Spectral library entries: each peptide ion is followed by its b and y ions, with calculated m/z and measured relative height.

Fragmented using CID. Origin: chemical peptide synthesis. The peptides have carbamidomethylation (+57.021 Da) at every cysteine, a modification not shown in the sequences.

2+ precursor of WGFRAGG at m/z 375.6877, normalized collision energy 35
133.061 ... 0.03 <y2>
204.098 ... 0.09 <y3>
244.108 ... 0.25 <b2>
254.137 ... 0.01 <y5^2>
274.142 ... 0.05 <b4^2>
282.648 ... 0.01 <y6^2>
309.661 ... 0.03 <b5^2>
338.172 ... 0.12 <b6^2>
360.199 ... 0.13 <y4>
391.176 ... 0.05 <b3>
507.267 ... 0.71 <y5>
547.278 ... 0.95 <b4>
564.289 ... 1.00 <y6>
618.315 ... 0.03 <b5>
675.336 ... 0.01 <b6>

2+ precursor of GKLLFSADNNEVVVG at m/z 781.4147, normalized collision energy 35
274.176 ... 0.03 <y3>
299.208 ... 0.01 <b3>
359.218 ... 0.01 <b7^2>
373.245 ... 0.01 <y4>
412.292 ... 0.06 <b4>
502.287 ... 0.02 <y5>
559.360 ... 0.15 <b5>
595.296 ... 0.01 <b11^2>
616.330 ... 0.01 <y6>
644.830 ... 0.07 <b12^2>
646.392 ... 0.04 <b6>
694.364 ... 0.78 <b13^2>
717.429 ... 0.07 <b7>
730.373 ... 0.26 <y7>
743.899 ... 1.00 <b14^2>
832.456 ... 0.04 <b8>
845.400 ... 0.02 <y8>
916.437 ... 0.02 <y9>
946.499 ... 0.01 <b9>
1003.469 ... 0.05 <y10>
1060.542 ... 0.01 <b10>
1150.537 ... 0.04 <y11>
1189.585 ... 0.05 <b11>
1263.622 ... 0.01 <y12>
1288.653 ... 0.20 <b12>
1376.706 ... 0.01 <y13>
1387.722 ... 0.14 <b13>

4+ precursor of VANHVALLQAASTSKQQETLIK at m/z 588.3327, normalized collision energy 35
171.113 ... 0.01 <b2>
187.144 ... 0.01 <y3^2>
237.668 ... 0.01 <y4^2>
260.197 ... 0.01 <y2>
261.145 ... 0.01 <b5^2>
285.156 ... 0.01 <b3>
302.189 ... 0.01 <y5^2>
353.206 ... 0.03 <b7^2>
366.219 ... 0.01 <y6^2>
373.281 ... 0.01 <y3>
392.559 ... 0.01 <y10^3>
409.748 ... 0.26 <b8^2>
421.570 ... 0.01 <y11^3>
422.215 ... 0.01 <b4>
430.248 ... 0.02 <y7^2>
445.249 ... 0.05 <y12^3>
468.928 ... 0.04 <y13^3>
473.777 ... 0.65 <b9^2>
474.329 ... 0.65 <y4>
494.295 ... 0.09 <y8^2>
497.947 ... 0.02 <b15^3>
509.296 ... 0.50 <b10^2>
511.614 ... 0.20 <y14^3>
521.283 ... 0.03 <b5>
537.811 ... 0.18 <y9^2>
540.634 ... 0.04 <b16^3>
544.814 ... 0.48 <b11^2>
549.309 ... 0.14 <y15^3>
583.320 ... 0.01 <b17^3>
592.320 ... 0.01 <b6>
603.371 ... 0.04 <y5>
610.683 ... 0.01 <y17^3>
626.334 ... 0.02 <b18^3>
631.851 ... 0.87 <y11^2>
638.854 ... 0.02 <b13^2>
643.705 ... 0.01 <y18^3>
660.017 ... 0.03 <b19^3>
667.370 ... 0.97 <y12^2>
682.370 ... 0.02 <b14^2>
689.392 ... 0.01 <y19^3>
702.888 ... 1.00 <y13^2>
705.404 ... 0.17 <b7>
727.406 ... 0.03 <y20^3>
731.430 ... 0.03 <y6>
735.406 ... 0.05 <b21^3>
746.418 ... 0.03 <b15^2>
766.918 ... 0.55 <y14^2>
810.447 ... 0.02 <b16^2>
818.488 ... 0.19 <b8>
823.460 ... 0.04 <y15^2>
859.488 ... 0.03 <y7>
874.476 ... 0.01 <b17^2>
880.002 ... 0.01 <y16^2>
915.520 ... 0.01 <y17^2>
938.997 ... 0.01 <b18^2>
946.547 ... 0.04 <b9>
965.054 ... 0.01 <y18^2>
987.583 ... 0.01 <y8>
989.521 ... 0.01 <b19^2>
1017.584 ... 0.01 <b10>
1033.584 ... 0.01 <y19^2>
1046.063 ... 0.01 <b20^2>
1088.621 ... 0.01 <b11>
1090.605 ... 0.01 <y20^2>

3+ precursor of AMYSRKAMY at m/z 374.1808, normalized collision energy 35
182.081 ... 0.03 <y1>
203.085 ... 0.06 <b2>
305.144 ... 0.01 <b5^2>
313.122 ... 0.01 <y2>
334.681 ... 0.01 <y5^2>
366.148 ... 0.01 <b3>
369.192 ... 0.01 <b6^2>
378.197 ... 0.01 <y6^2>
384.159 ... 0.01 <y3>
404.710 ... 0.01 <b7^2>
453.180 ... 0.01 <b4>
459.729 ... 1.00 <y7^2>
470.231 ... 0.05 <b8^2>
512.254 ... 0.01 <y4>
525.249 ... 0.23 <y8^2>
737.376 ... 0.01 <b6>
755.387 ... 0.01 <y6>
918.450 ... 0.01 <y7>

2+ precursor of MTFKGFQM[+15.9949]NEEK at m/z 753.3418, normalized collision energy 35
233.095 ... 0.01 <b2>
276.155 ... 0.24 <y2>
380.164 ... 0.04 <b3>
397.671 ... 0.01 <y6^2>
405.198 ... 0.02 <y3>
420.707 ... 0.01 <b7^2>
471.205 ... 0.01 <y7^2>
494.225 ... 0.01 <b8^2>
499.716 ... 0.01 <y8^2>
508.259 ... 0.09 <b4>
519.241 ... 0.07 <y4>
551.246 ... 0.02 <b9^2>
563.763 ... 0.18 <y9^2>
565.280 ... 0.09 <b5>
615.768 ... 0.03 <b10^2>
637.298 ... 0.38 <y10^2>
666.276 ... 0.14 <y5>
680.289 ... 0.06 <b11^2>
687.822 ... 0.17 <y11^2>
712.349 ... 0.40 <b6>
794.335 ... 0.10 <y6>
840.407 ... 0.10 <b7>
941.403 ... 0.14 <y7>
987.443 ... 0.05 <b8>
998.425 ... 1.00 <y8>
1101.486 ... 0.04 <b9>
1126.520 ... 0.09 <y9>
1230.528 ... 0.17 <b10>
1273.588 ... 0.05 <y10>
1359.571 ... 0.10 <b11>
1374.636 ... 0.01 <y11>

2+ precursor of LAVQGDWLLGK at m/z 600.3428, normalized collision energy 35
185.128 ... 0.08 <b2>
204.134 ... 0.09 <y2>
284.197 ... 0.12 <b3>
308.694 ... 0.01 <y5^2>
317.218 ... 0.12 <y3>
366.208 ... 0.01 <y6^2>
412.255 ... 0.11 <b4>
430.302 ... 0.06 <y4>
458.748 ... 0.08 <y8^2>
469.277 ... 0.03 <b5>
508.282 ... 1.00 <y9^2>
543.801 ... 0.06 <y10^2>
584.304 ... 0.06 <b6>
616.382 ... 0.08 <y5>
731.409 ... 0.06 <y6>
770.383 ... 0.03 <b7>
788.430 ... 0.65 <y7>
883.467 ... 0.08 <b8>
916.489 ... 0.44 <y8>
996.551 ... 0.19 <b9>
1015.557 ... 0.17 <y9>
1053.573 ... 0.02 <b10>
1086.594 ... 0.04 <y10>

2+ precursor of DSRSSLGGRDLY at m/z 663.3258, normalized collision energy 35
203.066 ... 0.01 <b2>
295.165 ... 0.01 <y2>
352.172 ... 0.01 <b7^2>
359.167 ... 0.01 <b3>
397.214 ... 0.01 <y7^2>
410.192 ... 0.03 <y3>
446.199 ... 0.01 <b4>
458.733 ... 0.13 <b9^2>
484.246 ... 0.01 <y9^2>
516.247 ... 0.20 <b10^2>
533.231 ... 0.01 <b5>
562.296 ... 0.02 <y10^2>
566.293 ... 0.01 <y4>
572.789 ... 0.03 <b11^2>
605.812 ... 1.00 <y11^2>
623.315 ... 0.01 <y5>
646.315 ... 0.02 <b6>
680.336 ... 0.03 <y6>
703.337 ... 0.01 <b7>
760.358 ... 0.01 <b8>
793.420 ... 0.01 <y7>
880.452 ... 0.02 <y8>
916.460 ... 0.01 <b9>
967.484 ... 0.04 <y9>
1031.486 ... 0.01 <b10>
1144.571 ... 0.01 <b11>
1210.617 ... 0.01 <y11>

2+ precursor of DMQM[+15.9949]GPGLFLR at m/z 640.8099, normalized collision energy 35
247.075 ... 0.06 <b2>
288.203 ... 0.29 <y2>
303.192 ... 0.01 <y5^2>
351.719 ... 0.01 <y6^2>
375.133 ... 0.15 <b3>
380.229 ... 0.01 <y7^2>
435.271 ... 0.82 <y3>
453.747 ... 0.03 <y8^2>
517.776 ... 1.00 <y9^2>
522.169 ... 0.45 <b4>
548.355 ... 0.10 <y4>
579.190 ... 0.24 <b5>
583.296 ... 0.19 <y10^2>
605.377 ... 0.06 <y5>
702.430 ... 0.50 <y6>
733.264 ... 0.05 <b7>
759.451 ... 0.95 <y7>
846.348 ... 0.48 <b8>
906.487 ... 0.56 <y8>
993.417 ... 0.24 <b9>
1034.545 ... 0.14 <y9>
1106.501 ... 0.22 <b10>

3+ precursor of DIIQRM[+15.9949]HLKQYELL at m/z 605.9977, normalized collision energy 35
229.118 ... 0.04 <b2>
245.186 ... 0.07 <y2>
342.202 ... 0.01 <b3>
374.229 ... 0.01 <y3>
387.202 ... 0.01 <b6^2>
397.226 ... 0.01 <y6^2>
455.732 ... 0.03 <b7^2>
470.261 ... 0.02 <b4>
512.274 ... 0.06 <b8^2>
522.298 ... 0.02 <y8^2>
537.292 ... 0.01 <y4>
576.321 ... 0.05 <b9^2>
595.816 ... 0.02 <y9^2>
626.362 ... 0.02 <b5>
640.351 ... 0.04 <b10^2>
665.350 ... 0.02 <y5>
673.866 ... 0.03 <y10^2>
721.882 ... 0.08 <b11^2>
737.895 ... 0.06 <y11^2>
773.397 ... 0.02 <b6>
786.404 ... 0.79 <b12^2>
793.445 ... 0.05 <y6>
794.437 ... 0.16 <y12^2>
842.946 ... 1.00 <b13^2>
850.979 ... 0.01 <y13^2>
906.529 ... 0.01 <y7>
910.456 ... 0.02 <b7>
1023.540 ... 0.03 <b8>
1043.588 ... 0.01 <y8>
1151.635 ... 0.01 <b9>
1279.694 ... 0.01 <b10>

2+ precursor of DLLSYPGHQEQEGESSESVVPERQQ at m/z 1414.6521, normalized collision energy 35
429.234 ... 0.01 <b4>
431.236 ... 0.06 <y3>
560.279 ... 0.01 <y4>
592.298 ... 0.01 <b5>
657.331 ... 1.00 <y5>
689.350 ... 0.01 <b6>
699.320 ... 0.01 <b12^2>
716.339 ... 0.01 <y13^2>
746.372 ... 0.01 <b7>
756.400 ... 0.28 <y6>
780.860 ... 0.01 <y14^2>
792.352 ... 0.01 <b14^2>
835.868 ... 0.01 <b15^2>
855.468 ... 0.08 <y7>
879.384 ... 0.01 <b16^2>
883.431 ... 0.07 <b8>
909.411 ... 0.01 <y16^2>
942.500 ... 0.26 <y8>
973.440 ... 0.01 <y17^2>
987.422 ... 0.01 <b18^2>
1011.489 ... 0.07 <b9>
1041.970 ... 0.15 <y18^2>
1071.543 ... 0.07 <y9>
1135.016 ... 0.01 <b21^2>
1140.532 ... 0.09 <b10>
1158.575 ... 0.10 <y10>
1199.538 ... 0.01 <b22^2>
1244.055 ... 0.04 <y22^2>
1245.607 ... 0.28 <y11>
1268.591 ... 0.06 <b11>
1357.139 ... 0.03 <y24^2>
1374.650 ... 0.04 <y12>
1397.633 ... 0.22 <b12>

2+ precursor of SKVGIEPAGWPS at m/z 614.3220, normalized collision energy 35
203.103 ... 0.33 <y2>
216.134 ... 0.04 <b2>
307.679 ... 0.01 <b6^2>
315.203 ... 0.01 <b3>
372.224 ... 0.02 <b4>
389.182 ... 0.02 <y3>
420.235 ... 0.01 <b9^2>
446.203 ... 0.01 <y4>
485.308 ... 0.27 <b5>
513.274 ... 0.05 <b10^2>
517.241 ... 0.01 <y5>
561.801 ... 0.27 <b11^2>
570.806 ... 0.02 <y11^2>
711.404 ... 0.02 <b7>
743.336 ... 0.27 <y7>
782.441 ... 0.06 <b8>
839.462 ... 0.04 <b9>
856.420 ... 0.01 <y8>
913.441 ... 0.02 <y9>
1012.510 ... 0.12 <y10>
1025.542 ... 1.00 <b10>
1140.605 ... 0.01 <y11>

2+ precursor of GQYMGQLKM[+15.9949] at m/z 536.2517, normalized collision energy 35
166.053 ... 0.24 <y1>
186.087 ... 0.35 <b2>
268.149 ... 0.01 <y4^2>
294.148 ... 0.36 <y2>
349.151 ... 0.42 <b3>
362.180 ... 0.01 <y6^2>
407.232 ... 0.27 <y3>
443.712 ... 0.41 <y7^2>
453.729 ... 0.04 <b8^2>
480.191 ... 0.25 <b4>
507.741 ... 0.04 <y8^2>
537.213 ... 0.01 <b5>
592.312 ... 0.79 <y5>
665.271 ... 0.13 <b6>
723.353 ... 0.71 <y6>
778.355 ... 0.43 <b7>
886.416 ... 1.00 <y7>
906.450 ... 0.54 <b8>

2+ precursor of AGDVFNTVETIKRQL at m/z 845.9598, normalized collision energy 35
244.093 ... 0.03 <b3>
260.160 ... 0.01 <y2>
343.161 ... 0.04 <b4>
416.262 ... 0.26 <y3>
444.269 ... 0.04 <y7^2>
490.230 ... 0.08 <b5>
544.327 ... 0.32 <y9^2>
544.357 ... 0.32 <y4>
601.349 ... 0.15 <y10^2>
604.273 ... 0.04 <b6>
638.333 ... 0.01 <b12^2>
657.441 ... 0.16 <y5>
674.883 ... 0.34 <y11^2>
705.320 ... 0.05 <b7>
716.383 ... 0.25 <b13^2>
724.417 ... 1.00 <y12^2>
758.488 ... 0.41 <y6>
780.412 ... 0.46 <b14^2>
804.389 ... 0.06 <b8>
810.441 ... 0.09 <y14^2>
887.531 ... 0.56 <y7>
933.431 ... 0.03 <b9>
986.599 ... 0.32 <y8>
1034.479 ... 0.02 <b10>
1087.647 ... 0.28 <y9>
1147.563 ... 0.03 <b11>
1201.690 ... 0.28 <y10>
1275.658 ... 0.01 <b12>
1348.758 ... 0.17 <y11>
1431.759 ... 0.05 <b13>
1447.827 ... 0.01 <y12>
1562.854 ... 0.01 <y13>